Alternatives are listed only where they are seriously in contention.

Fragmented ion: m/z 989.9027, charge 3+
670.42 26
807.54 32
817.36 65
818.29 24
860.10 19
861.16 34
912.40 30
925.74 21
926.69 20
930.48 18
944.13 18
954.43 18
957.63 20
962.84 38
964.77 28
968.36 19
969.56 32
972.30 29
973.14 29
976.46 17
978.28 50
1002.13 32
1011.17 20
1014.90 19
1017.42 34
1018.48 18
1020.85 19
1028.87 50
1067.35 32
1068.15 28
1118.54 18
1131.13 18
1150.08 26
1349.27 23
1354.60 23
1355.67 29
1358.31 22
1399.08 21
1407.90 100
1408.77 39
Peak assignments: 670.42: y6 | 817.36: y7 | 930.48: y8 | 1017.42: y9 | 1118.54: y10 | 807.54: y15²⁺ | 1028.87: y20²⁺ | 912.40: b9 | 969.56: b10 | 1354.60: b14 | 925.74: b19²⁺ | 976.46: b20²⁺ | 1150.08: b23²⁺ | 860.10: b18-H2O²⁺ | 1067.35: b22-H2O²⁺ | 818.29: y7 isotope | 1018.48: y9 isotope
Candidate: LAMLSGILLGNGTLPATILTSLFTDSLVK(+8.01) (0.90)
Modified residues: a heavy SILAC label on K29
Elemental formula: C129[13C]6H231N29[15N]2O40S
Monoisotopic mass: 2966.6857 Da
Mass error: +0.2 ppm
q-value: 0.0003
Protein: eIF5-mimic protein 1 (BZW2, Q9Y6E2)
Neutral mass: 2966.686 Da
Stretches of unproven order: L1-L9, N11-L14, P15-L19, T24-K29

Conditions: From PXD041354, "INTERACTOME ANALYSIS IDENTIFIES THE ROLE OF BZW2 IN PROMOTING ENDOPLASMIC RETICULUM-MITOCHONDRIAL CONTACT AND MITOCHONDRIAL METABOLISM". The sample is from Homo sapiens. Sample conditions: strain: HEK293; material: cells; genotype: stable BZW2 expression; extract: anti-FLAG immunoprecipitation. Proteolysis: trypsin. Instrument: Orbitrap Fusion, CID. Fragment m/z values are accurate only to about 0.5.